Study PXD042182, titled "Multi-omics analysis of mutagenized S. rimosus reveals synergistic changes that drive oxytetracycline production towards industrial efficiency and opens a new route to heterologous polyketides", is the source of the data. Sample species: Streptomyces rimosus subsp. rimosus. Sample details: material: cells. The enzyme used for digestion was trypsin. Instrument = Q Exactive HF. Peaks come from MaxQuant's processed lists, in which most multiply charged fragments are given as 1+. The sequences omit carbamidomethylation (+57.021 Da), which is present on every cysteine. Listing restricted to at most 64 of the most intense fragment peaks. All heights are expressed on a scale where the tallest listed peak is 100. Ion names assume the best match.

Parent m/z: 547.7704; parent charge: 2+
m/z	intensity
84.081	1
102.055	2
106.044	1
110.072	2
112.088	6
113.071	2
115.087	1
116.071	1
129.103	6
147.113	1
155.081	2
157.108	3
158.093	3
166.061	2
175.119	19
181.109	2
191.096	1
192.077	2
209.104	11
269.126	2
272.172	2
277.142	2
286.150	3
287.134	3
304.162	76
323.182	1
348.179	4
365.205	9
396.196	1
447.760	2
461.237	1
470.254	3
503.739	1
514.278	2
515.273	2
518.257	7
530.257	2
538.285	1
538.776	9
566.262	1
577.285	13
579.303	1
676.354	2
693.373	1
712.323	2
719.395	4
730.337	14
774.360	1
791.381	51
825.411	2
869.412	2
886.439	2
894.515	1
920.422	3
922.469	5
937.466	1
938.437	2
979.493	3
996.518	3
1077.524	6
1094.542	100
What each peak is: 175.119 -> y1 +R, 304.162 -> y2 +E, 518.257 -> y4 +VD, 730.337 -> y6 +PD, 886.439 -> y7 +R, 209.104 -> b2 +AH, 365.205 -> b3 +R, 577.285 -> b5 +PD, 676.354 -> b6 +V, 791.381 -> b7 +D, 396.196 -> b7^2+, 920.422 -> b8 +E, 157.108 -> y1-H2O, 158.093 -> y1-NH3, 286.150 -> y2-H2O, 287.134 -> y2-NH3, 712.323 -> y6-H2O, 869.412 -> y7-NH3, 503.739 -> y8-NH3^2+, 348.179 -> b3-NH3, 774.360 -> b7-NH3, 181.109 -> a2, 1094.542 -> parent, 102.055 -> imm E, 110.072 -> imm H, 112.088 -> imm R-NH3
Call: AHRPDVDER (confident, 99%)
Modifications: none
Chemical formula: C44H71N17O16
Monoisotopic mass: 1093.5265 Da
Precursor mass error: -0.2 ppm
Explained intensity: 81%
Bonds covered: 6 of 8
Source protein: Trehalose-phosphate synthase (otsA, A0ABY3Z2D3)